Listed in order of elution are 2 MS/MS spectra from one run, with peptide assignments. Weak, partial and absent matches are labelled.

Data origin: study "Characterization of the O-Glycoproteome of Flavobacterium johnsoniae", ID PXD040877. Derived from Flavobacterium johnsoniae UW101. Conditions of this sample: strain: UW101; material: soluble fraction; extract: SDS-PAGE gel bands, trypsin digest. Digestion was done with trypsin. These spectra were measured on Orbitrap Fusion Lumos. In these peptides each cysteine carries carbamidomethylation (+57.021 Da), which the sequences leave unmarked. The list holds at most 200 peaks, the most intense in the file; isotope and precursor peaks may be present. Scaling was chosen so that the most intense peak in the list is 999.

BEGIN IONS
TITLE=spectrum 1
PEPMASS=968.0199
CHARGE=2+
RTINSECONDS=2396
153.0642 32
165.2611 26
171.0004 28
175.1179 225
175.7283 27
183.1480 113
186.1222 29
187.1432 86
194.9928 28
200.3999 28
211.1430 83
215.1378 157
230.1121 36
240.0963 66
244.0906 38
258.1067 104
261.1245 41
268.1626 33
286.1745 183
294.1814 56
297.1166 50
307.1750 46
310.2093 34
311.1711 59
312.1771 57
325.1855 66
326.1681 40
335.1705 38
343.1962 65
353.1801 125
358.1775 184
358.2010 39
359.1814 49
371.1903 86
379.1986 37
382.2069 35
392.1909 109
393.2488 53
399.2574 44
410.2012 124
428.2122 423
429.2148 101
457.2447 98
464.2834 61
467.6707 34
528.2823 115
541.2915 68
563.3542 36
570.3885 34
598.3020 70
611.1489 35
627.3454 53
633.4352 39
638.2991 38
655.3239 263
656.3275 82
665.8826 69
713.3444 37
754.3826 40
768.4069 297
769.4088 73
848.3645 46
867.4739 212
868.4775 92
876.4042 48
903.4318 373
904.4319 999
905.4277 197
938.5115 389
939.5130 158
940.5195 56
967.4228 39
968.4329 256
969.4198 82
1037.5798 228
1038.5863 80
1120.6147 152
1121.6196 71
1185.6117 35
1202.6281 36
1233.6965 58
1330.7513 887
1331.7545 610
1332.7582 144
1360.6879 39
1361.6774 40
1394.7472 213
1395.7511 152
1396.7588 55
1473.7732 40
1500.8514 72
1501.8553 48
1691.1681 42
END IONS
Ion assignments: 175.1179 y1, 598.3020 y5, 655.3239 y6, 768.4069 y7, 867.4739 y8, 938.5115 y9, 1037.5798 y10, 258.1067 b3, 371.1903 b4, 428.2122 b5, 541.2915 b6, 638.2991 y6-17, 1120.6147 y11-64, 1233.6965 y12-64, 1330.7513 y13-64, 1500.8514 y15-64, 153.0642 b2-18, 240.0963 b3-18, 353.1801 b4-18, 410.2012 b5-18, 230.1121 a3, 343.1962 a4, 268.1626 int GLP, 358.1775 int PLM(+15.99), 457.2447 int PLM(+15.99)V, 528.2823 int PLM(+15.99)VA, 627.3454 int PLM(+15.99)VAV, 359.1814 int PLM(+15.99) isotope, 429.2148 b5 isotope, 656.3275 y6 isotope, 769.4088 y7 isotope, 868.4775 y8 isotope, 939.5130 y9 isotope, 940.5195 y9 2nd isotope, 1038.5863 y10 isotope, 1121.6196 y11-64 isotope, 1331.7545 y13-64 isotope, 1332.7582 y13-64 2nd isotope, 1501.8553 y15-64 isotope
Rank 1: (+42.01)-AGSLGLPLM(+15.99)VAVIGGQTHR
Assignment confidence: 80%
Runners-up: other 20%

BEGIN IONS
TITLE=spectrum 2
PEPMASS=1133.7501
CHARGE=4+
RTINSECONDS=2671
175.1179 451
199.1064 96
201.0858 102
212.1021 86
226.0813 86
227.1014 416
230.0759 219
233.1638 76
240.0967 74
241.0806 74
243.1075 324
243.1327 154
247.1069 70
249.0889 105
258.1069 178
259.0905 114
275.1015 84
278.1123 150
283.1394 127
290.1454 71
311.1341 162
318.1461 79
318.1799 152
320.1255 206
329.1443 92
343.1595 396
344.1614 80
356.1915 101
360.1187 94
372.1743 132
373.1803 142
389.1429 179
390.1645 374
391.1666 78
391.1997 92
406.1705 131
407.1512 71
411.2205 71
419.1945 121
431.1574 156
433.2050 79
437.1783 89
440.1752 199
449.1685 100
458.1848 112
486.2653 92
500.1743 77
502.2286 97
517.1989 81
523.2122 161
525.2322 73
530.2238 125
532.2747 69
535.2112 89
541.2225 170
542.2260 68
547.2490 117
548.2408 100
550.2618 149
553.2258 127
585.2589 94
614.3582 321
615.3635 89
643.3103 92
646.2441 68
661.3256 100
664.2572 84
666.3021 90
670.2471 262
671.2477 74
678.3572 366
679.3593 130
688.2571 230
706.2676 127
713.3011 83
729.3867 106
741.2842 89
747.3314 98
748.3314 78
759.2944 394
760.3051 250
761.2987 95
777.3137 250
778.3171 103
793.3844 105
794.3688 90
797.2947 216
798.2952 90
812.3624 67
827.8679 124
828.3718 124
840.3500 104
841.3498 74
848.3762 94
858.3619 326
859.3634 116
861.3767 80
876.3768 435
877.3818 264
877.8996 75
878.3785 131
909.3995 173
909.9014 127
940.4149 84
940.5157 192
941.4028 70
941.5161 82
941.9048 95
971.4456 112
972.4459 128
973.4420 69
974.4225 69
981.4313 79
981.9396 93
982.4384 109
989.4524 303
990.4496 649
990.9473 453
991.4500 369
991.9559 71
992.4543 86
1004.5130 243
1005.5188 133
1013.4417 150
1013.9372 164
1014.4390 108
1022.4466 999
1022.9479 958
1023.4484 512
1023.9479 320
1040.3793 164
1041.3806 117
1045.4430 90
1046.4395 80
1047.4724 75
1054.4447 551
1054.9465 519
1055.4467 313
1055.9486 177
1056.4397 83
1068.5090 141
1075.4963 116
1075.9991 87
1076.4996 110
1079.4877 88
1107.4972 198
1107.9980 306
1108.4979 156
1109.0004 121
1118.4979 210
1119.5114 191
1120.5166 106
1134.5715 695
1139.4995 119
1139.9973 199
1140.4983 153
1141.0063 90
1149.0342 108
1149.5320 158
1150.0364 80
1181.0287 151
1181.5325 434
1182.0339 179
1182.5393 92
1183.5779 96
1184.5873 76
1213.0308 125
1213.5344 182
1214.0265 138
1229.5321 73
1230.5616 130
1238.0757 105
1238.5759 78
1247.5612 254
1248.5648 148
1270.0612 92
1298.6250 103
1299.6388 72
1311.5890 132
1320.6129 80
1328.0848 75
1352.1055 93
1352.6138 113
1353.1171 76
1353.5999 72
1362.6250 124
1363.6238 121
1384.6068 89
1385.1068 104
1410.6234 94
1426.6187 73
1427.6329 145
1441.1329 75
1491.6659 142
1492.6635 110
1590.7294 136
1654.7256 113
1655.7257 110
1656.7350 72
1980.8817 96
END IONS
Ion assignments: 175.1179 y1, 290.1454 y2, 940.4149 y7, 1068.5090 y8, 1311.5890 y10, 1426.6187 y11, 941.4028 y14^2+, 1054.4447 y16^2+, 1139.4995 y18^2+, 1213.0308 y19^2+, 258.1069 b3, 329.1443 b4, 458.1848 b5, 706.2676 b7, 777.3137 b8, 876.3768 b9, 989.4524 b10, 1118.4979 b11, 1045.4430 y16-18^2+, 240.0967 b3-18, 311.1341 b4-18, 440.1752 b5-18, 541.2225 b6-18, 688.2571 b7-18, 713.3011 b8-64, 759.2944 b8-18, 858.3619 b9-18, 971.4456 b10-18, 1229.5321 b12-18, 848.3762 a9, 318.1461 int M(+15.99)AV, 318.1799 int LFG, 320.1255 int TM(+15.99)A, 343.1595 int IND, 356.1915 int NQI, 372.1743 int LEE, 389.1429 int EYN-18, 390.1645 int PEY, 406.1705 int YNQ, 407.1512 int EYN, 419.1945 int TM(+15.99)AV, 433.2050 int DLFG, 449.1685 int AETM(+15.99), 535.2112 int EYNQ, 553.2258 int PEYY, 797.2947 int PEYYED, 344.1614 int IND isotope, 391.1666 int PEY isotope, 542.2260 b6-18 isotope, 778.3171 b8 isotope, 798.2952 int PEYYED isotope, 859.3634 b9-18 isotope, 877.3818 b9 isotope, 878.3785 b9 2nd isotope, 941.9048 y14^2+ isotope, 972.4459 b10-18 isotope, 973.4420 b10-18 2nd isotope, 1054.9465 y16^2+ isotope, 1055.4467 y16^2+ 2nd isotope, 1055.9486 y16^2+ 3rd isotope, 1139.9973 y18^2+ isotope, 1140.4983 y18^2+ 2nd isotope, 1141.0063 y18^2+ 3rd isotope, 1213.5344 y19^2+ isotope, 1214.0265 y19^2+ 2nd isotope
Rank 1: EGAAETM(+15.99)AVLEEYNQINDLFGLPEYYEDQDKM(+31.99)DKLMDR
Assignment confidence: 20%
Runners-up: EGAAETM(+15.99)AVLEEYNQINDLFGLPEYYEDQDKMDKLM(+31.99)DR 20%; other 60%
The fragments leave the site open.